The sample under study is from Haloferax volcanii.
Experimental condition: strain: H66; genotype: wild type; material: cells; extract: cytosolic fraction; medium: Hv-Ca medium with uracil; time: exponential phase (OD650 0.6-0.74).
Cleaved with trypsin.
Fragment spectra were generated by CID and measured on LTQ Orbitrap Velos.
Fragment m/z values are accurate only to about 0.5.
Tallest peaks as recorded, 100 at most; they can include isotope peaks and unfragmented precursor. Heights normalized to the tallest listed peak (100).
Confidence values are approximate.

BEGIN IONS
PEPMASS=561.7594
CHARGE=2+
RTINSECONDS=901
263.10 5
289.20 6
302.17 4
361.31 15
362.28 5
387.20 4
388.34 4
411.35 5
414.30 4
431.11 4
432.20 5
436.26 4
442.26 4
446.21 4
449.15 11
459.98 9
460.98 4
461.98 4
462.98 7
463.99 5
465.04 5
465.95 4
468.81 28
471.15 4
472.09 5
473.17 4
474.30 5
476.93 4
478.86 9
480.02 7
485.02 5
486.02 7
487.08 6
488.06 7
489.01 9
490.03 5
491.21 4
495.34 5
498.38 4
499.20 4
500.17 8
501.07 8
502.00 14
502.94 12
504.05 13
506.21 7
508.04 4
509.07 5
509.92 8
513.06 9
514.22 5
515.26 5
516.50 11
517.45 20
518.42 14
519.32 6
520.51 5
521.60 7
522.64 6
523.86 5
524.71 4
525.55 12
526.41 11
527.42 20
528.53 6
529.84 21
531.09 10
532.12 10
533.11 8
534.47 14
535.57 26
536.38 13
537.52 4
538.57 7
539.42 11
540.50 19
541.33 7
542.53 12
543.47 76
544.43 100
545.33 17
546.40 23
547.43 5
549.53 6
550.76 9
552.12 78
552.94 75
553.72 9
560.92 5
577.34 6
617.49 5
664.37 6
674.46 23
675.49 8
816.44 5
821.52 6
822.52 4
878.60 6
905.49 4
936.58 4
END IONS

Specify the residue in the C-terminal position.
The residue is lysine (K).

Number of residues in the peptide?
Number of residues: 12.

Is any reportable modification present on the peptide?
Yes. Present: oxidation on M4.

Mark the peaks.
289.20 y3, 302.17 b3, 388.34 y4, 431.11 b4-H2O, 449.15 b4, 468.81 y10++, 506.21 b5, 546.40 y6, 547.43 y6 isotope, 577.34 b6, 617.49 y7, 674.46 y8, 675.49 y8 isotope, 816.44 b9-H2O, 821.52 y9, 822.52 y9 isotope, 905.49 b10, 936.58 y10

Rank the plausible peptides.
1. DADM[+15.9949]GAGTVAAK (almost certain)

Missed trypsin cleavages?
No missed cleavages.

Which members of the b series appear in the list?
b3, b4, b5, b6 and b10.

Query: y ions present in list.
y3, y4, y6, y7, y8, y9 and y10.

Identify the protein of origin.
Peptidase (JK351_05745, A0A8T5C1N6), residues 110 to 121; it is shared, with other genes numbering 2.